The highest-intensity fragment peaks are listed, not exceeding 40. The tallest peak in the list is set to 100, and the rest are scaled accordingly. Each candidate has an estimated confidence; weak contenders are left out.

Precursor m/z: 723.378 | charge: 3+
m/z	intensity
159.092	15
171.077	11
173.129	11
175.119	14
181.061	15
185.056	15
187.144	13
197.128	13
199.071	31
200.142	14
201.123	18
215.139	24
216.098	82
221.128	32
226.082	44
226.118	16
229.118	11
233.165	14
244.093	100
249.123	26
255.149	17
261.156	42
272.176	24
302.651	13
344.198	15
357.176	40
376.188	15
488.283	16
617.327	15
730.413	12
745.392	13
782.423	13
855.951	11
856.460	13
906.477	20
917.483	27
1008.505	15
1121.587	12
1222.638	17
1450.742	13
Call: no reliable match

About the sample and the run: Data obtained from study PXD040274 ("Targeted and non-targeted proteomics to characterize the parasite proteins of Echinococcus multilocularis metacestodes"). Species of origin: Echinococcus multilocularis. Sample conditions: material: metacestode vesicle tissue; method: nanoLC C18, Q Exactive, data-dependent label-free. Peptides were generated by digestion with trypsin. Precursors were fragmented using HCD.